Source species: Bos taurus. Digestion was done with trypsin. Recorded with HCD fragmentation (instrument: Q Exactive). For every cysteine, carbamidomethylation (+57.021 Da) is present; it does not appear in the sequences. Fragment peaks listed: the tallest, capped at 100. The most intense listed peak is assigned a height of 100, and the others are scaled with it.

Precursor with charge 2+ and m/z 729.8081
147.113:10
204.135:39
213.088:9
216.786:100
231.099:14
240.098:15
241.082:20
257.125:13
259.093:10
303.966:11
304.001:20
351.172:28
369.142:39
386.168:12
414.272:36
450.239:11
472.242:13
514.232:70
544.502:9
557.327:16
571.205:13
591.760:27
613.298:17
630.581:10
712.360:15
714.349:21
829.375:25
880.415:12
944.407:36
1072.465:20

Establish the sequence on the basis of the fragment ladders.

The neutral mass calculated from the precursor m/z 729.8081 and charge 2+ is 1457.602 Da.

y series read C-terminus first; origin at water plus a proton (19.018):
y1 147.113: +128.095 = K
y2 204.135: +57.022 = G
y3 351.172: +147.037 = M(+15.99)
y4 514.232: +163.060 = Y
y5 613.298: +99.066 = V
y6 714.349: +101.051 = T
y7 829.375: +115.026 = D
y8 944.407: +115.032 = D
y9 1072.465: +128.058 = Q
Last y ion to MH+: 386.14 = a gap, not read here

Reading, N- to C-terminus: {386.14}QDDTVYM[Oxidation]GK (unresolved stretches are given as masses).

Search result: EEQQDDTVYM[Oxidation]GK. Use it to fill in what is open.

386.14: EEQ, 386.144 by calculation
Peptide mass: 1457.598 Da (calculated).

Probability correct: 0.99
Interpreted peaks: {"147.113": "y1", "204.135": "y2", "231.099": "a2", "241.082": "b2-H2O", "257.125": "internal-QQ", "259.093": "b2", "351.172": "y3", "369.142": "b3-H2O", "386.168": "internal-EQQ", "450.239": "y4-CH4SO", "514.232": "y4", "591.760": "y10-H2O++", "613.298": "y5", "714.349": "y6", "829.375": "y7", "944.407": "y8", "1072.465": "y9"}